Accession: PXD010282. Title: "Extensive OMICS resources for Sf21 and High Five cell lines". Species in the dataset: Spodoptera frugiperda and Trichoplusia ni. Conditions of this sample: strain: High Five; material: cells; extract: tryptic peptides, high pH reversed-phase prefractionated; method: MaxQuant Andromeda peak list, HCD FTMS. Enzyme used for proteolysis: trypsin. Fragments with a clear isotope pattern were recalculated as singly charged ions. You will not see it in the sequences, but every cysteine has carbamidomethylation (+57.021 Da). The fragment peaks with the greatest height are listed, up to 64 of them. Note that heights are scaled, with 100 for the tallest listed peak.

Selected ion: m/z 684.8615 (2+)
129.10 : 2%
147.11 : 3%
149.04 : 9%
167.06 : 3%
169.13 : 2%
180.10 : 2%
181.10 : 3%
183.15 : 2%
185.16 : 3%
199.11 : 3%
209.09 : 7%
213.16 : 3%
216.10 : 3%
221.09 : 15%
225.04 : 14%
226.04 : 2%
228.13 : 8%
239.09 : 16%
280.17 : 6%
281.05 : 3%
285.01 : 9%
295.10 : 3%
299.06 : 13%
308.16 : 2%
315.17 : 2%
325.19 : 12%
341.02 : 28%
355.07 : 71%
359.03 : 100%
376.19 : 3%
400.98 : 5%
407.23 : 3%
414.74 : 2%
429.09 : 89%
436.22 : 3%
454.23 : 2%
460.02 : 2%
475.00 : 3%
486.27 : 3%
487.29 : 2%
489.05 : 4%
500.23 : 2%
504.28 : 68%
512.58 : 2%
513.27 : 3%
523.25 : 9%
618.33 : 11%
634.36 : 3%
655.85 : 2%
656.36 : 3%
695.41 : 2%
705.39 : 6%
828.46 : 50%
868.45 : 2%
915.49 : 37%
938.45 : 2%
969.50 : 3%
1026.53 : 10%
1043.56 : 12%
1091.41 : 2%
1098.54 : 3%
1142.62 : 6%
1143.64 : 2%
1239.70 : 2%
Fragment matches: 147.11: y1, 407.23: y3, 504.28: y4, 618.33: y5, 828.46: y7, 414.74: y7++, 915.49: y8, 1043.56: y9, 1142.62: y10, 454.23: b4, 129.10: y1-H2O, 486.27: y4-H2O, 1026.53: y9-NH3, 513.27: y9-H2O++, 209.09: b2-H2O, 308.16: b3-H2O, 436.22: b4-H2O, 523.25: b5-H2O, 199.11: a2, 325.19: int PVQ
Putative peptide: EPVQSPINPPYK
ID confidence: 0.99
Alternative assignments: n/a
Modified residues: none
Formula: C63H97N15O19
Calculated monoisotopic mass: 1367.7085 Da
Bond coverage: 8 of 11
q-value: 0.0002
Residues the ladder does not order: E1-P2, P6-I7, P10-Y11